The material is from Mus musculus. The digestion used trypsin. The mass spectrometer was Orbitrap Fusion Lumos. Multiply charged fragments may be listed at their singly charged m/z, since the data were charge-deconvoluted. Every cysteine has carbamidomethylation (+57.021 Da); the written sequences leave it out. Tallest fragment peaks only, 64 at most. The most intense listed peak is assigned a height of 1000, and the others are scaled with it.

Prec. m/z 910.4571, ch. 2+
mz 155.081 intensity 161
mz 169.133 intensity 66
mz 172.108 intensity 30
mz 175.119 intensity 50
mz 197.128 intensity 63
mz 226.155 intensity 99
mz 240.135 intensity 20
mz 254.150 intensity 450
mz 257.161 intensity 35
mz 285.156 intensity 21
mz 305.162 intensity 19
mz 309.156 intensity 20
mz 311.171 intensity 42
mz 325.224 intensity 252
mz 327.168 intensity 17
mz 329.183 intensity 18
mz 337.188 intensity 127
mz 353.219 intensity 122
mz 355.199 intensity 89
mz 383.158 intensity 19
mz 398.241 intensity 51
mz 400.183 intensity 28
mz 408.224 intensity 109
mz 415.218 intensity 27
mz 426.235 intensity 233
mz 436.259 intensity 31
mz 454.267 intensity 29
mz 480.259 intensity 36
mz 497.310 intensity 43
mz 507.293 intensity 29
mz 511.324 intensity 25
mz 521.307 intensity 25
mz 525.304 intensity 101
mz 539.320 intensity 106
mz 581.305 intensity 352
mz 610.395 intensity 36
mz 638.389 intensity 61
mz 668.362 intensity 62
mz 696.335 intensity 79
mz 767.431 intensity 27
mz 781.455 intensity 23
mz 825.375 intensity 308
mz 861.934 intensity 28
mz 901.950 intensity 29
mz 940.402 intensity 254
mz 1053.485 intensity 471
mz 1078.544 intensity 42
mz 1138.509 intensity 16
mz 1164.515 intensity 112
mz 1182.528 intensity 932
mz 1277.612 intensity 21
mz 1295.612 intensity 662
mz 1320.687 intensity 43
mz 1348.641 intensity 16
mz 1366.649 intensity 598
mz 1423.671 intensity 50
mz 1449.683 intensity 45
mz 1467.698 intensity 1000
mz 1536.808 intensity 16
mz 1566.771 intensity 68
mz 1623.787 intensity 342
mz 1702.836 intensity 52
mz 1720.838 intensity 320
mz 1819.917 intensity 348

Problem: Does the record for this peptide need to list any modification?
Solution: None to report.

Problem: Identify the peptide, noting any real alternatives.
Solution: {"VPGVTAIELDEDTGTFR": "99%"}

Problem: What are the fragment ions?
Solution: 155.081 [int. PG] | 169.133 [a2] | 175.119 [y1] | 197.128 [b2] | 226.155 [a3] | 254.150 [b3] | 305.162 [y2-NH3] | 325.224 [a4] | 329.183 [int. GVTA] | 353.219 [b4] | 355.199 [int. PGVT] | 415.218 [int. TAIE] | 426.235 [int. PGVTA] | 436.259 [b5-H2O] | 454.267 [b5] | 480.259 [y4] | 497.310 [a6] | 507.293 [b6-H2O] | 525.304 [b6] | 539.320 [int. PGVTAI] | 581.305 [y5] | 610.395 [a7] | 638.389 [b7] | 696.335 [y6] | 767.431 [b8] | 825.375 [y7] | 901.950 [parent-NH3++] | 940.402 [y8] | 1053.485 [y9] | 1164.515 [y10-H2O] | 1182.528 [y10] | 1277.612 [y11-H2O] | 1295.612 [y11] | 1348.641 [y12-H2O] | 1366.649 [y12] | 1449.683 [y13-H2O] | 1467.698 [y13] | 1566.771 [y14] | 1623.787 [y15] | 1702.836 [y16-H2O] | 1720.838 [y16] | 1819.917 [parent]

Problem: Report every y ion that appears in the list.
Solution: y1, y4, y5, y6, y7, y8, y9, y10, y11, y12, y13, y14, y15 and y16.

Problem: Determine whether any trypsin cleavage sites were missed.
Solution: Zero missed sites.

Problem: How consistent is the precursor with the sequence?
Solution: Theory gives m/z 910.4573; the error is then -0.2 ppm.

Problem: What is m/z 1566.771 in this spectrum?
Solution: m/z 1566.771: y14, the last 14 residues (VTAIELDEDTGTFR), charge 1+.